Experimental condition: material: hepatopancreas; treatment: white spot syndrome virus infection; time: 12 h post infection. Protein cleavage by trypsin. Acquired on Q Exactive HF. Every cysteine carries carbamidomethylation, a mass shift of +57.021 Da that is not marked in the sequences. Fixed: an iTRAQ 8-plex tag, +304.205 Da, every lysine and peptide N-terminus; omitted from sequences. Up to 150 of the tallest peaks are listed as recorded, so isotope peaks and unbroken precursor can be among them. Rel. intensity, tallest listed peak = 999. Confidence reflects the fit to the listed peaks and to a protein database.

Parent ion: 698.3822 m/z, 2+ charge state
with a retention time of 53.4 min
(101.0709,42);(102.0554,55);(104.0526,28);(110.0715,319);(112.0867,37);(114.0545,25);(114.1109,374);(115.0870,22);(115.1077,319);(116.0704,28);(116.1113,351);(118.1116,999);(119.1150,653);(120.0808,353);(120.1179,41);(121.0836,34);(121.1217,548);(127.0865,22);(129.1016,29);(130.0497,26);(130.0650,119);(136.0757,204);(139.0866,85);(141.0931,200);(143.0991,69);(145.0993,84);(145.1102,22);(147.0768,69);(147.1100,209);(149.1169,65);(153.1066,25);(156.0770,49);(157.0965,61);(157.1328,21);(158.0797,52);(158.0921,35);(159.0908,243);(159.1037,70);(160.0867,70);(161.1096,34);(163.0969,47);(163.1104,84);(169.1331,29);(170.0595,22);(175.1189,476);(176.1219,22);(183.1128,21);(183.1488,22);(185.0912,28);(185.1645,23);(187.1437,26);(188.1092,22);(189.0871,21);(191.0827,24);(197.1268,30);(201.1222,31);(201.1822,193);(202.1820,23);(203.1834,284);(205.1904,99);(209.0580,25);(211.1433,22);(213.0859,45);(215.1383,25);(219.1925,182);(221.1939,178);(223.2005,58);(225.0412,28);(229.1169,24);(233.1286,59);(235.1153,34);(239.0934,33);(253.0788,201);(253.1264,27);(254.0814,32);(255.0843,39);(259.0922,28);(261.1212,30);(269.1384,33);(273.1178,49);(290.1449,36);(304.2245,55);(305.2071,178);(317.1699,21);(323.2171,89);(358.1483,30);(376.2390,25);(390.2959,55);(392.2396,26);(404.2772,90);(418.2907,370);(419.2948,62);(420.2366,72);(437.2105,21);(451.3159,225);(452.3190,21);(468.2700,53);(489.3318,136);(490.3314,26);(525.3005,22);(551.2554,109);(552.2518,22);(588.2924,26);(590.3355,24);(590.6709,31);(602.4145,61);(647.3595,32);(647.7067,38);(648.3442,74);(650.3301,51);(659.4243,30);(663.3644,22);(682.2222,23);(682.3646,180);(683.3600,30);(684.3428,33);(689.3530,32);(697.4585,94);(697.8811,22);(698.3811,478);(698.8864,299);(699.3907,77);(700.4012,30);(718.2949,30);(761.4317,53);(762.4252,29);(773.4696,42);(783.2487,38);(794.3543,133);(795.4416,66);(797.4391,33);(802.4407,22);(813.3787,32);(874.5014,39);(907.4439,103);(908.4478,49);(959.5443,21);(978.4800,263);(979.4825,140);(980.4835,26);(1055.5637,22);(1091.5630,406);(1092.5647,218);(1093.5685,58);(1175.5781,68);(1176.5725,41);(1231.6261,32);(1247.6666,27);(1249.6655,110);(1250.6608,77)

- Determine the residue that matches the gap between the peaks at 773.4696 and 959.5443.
  Delta = 186.0747; match: tryptophan (W) (residue mass 186.0793).

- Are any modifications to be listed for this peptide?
  No, nothing to report.

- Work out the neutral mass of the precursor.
  It comes to 1394.750 Da, via (m/z − 1.00728) × 2.

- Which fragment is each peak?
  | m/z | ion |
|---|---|
| 175.1189 | y1 +R |
| 290.1449 | y2 +D |
| 437.2105 | y3 +F |
| 794.3543 | y6 +GNW |
| 907.4439 | y7 +I |
| 978.4800 | y8 +A |
| 418.2907 | b1 +L |
| 489.3318 | b2 +A |
| 602.4145 | b3 +I |
| 659.4243 | b4 +G |
| 773.4696 | b5 +N |
| 959.5443 | b6 +W |
| 158.0921 | y1-NH3 |
| 273.1178 | y2-NH3 |
| 390.2959 | a1 |
| 698.3811 | prec^2+ |
| 358.1483 | int(GNW) |
| 112.0867 | imm R-NH3 |
| 159.0908 | imm W |
| 114.1109 | reporter ion |
| 115.1077 | reporter ion |
| 116.1113 | reporter ion |
| 118.1116 | reporter ion |
| 119.1150 | reporter ion |
| 120.1179 | reporter ion |
| 121.1217 | reporter ion |
| 176.1219 | y1 isotope |
| 419.2948 | b1 isotope |
| 490.3314 | b2 isotope |
| 698.8864 | prec^2+ isotope |
| 699.3907 | prec^2+ 2nd isotope |
| 908.4478 | y7 isotope |
| 979.4825 | y8 isotope |
| 980.4835 | y8 2nd isotope |

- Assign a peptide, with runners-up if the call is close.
  LAIGNWFDR, 99%